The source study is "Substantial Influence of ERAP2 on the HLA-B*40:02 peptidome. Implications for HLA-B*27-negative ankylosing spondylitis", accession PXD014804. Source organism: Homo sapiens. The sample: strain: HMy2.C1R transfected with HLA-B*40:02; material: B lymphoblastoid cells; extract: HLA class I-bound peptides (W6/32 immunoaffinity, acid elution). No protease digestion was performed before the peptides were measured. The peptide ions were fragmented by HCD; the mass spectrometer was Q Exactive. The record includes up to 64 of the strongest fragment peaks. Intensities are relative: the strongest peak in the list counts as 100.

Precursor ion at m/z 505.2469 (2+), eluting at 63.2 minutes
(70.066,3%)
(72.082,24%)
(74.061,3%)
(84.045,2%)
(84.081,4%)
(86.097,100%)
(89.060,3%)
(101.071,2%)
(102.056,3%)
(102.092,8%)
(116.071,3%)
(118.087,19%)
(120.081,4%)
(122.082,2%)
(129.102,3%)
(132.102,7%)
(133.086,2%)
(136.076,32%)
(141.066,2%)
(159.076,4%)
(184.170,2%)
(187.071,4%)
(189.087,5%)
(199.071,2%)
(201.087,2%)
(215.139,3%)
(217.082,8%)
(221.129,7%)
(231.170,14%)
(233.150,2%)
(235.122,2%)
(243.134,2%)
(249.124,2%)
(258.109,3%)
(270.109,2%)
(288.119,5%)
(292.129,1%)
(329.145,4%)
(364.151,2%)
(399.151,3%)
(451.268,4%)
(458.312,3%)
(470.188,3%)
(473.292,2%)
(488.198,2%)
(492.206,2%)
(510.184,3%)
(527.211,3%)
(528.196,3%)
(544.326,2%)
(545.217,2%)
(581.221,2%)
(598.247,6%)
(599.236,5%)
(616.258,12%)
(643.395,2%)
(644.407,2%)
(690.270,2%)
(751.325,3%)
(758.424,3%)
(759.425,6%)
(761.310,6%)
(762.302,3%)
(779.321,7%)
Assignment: QEASEAYLV, probability 0.99
Modified residues: none
Calculated monoisotopic mass: 1008.4764 Da
Mass error: +2.8 ppm
Share of listed intensity explained: 73%
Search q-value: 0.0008
Measured neutral mass: 1008.479 Da
Order not fixed by the main ion series: Q1-E2, S4-E5
Ion assignments: 118.087 [y1]; 231.170 [y2]; 258.109 [b2]; 329.145 [b3]; 545.217 [b5]; 616.258 [b6]; 779.321 [b7]; 399.151 [b4-NH3]; 527.211 [b5-H2O]; 528.196 [b5-NH3]; 598.247 [b6-H2O]; 599.236 [b6-NH3]; 761.310 [b7-H2O]; 101.071 [a1]; 751.325 [a7]; 141.066 [AS-H2O internal]; 159.076 [AS internal]; 189.087 [SE-CO internal]; 199.071 [SE-H2O internal]; 201.087 [EA internal]; 217.082 [SE internal]; 270.109 [EAS-H2O internal]; 288.119 [EAS internal]; 364.151 [EAY internal]; 72.082 [immonium V]; 84.045 [immonium E-H2O]; 86.097 [immonium L/I]; 102.056 [immonium E]; 136.076 [immonium Y]